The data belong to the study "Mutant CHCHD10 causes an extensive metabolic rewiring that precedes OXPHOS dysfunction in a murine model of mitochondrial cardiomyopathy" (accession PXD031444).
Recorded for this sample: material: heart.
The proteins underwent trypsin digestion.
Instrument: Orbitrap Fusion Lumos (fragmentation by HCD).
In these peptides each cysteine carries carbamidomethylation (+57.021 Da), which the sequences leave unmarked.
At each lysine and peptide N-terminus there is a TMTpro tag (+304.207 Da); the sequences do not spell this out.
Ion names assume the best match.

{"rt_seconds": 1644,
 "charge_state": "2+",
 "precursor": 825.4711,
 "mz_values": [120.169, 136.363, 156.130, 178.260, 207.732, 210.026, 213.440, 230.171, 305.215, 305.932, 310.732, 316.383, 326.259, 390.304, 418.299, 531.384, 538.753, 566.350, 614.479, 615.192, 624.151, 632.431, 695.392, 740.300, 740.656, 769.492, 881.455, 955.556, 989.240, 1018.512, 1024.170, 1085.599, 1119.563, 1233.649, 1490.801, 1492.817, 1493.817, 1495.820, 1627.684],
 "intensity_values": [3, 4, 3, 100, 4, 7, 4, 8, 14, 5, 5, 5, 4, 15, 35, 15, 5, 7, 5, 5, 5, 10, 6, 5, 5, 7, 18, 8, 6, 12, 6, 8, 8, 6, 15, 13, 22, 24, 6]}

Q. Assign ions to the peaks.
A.
566.350 → y2 +KD
695.392 → y3 +E
881.455 → y5 +GE
1018.512 → y6 +H
1119.563 → y7 +T
418.299 → b1 +I
531.384 → b2 +I
632.431 → b3 +T
769.492 → b4 +H
955.556 → b6 +GE
390.304 → a1
305.215 → whole tag

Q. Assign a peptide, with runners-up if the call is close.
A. IITHGEEKD
Assignment confidence: 99%

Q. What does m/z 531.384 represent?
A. m/z 531.384 corresponds to b2, i.e. the first 2 residues (II), charge 1+.

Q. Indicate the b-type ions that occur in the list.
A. b1, b2, b3, b4 and b6.

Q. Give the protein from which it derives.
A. Myosin regulatory light chain 2, ventricular/cardiac muscle isoform (Myl2, P51667), residues 158 to 166.

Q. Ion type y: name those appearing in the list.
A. y2, y3, y5, y6 and y7.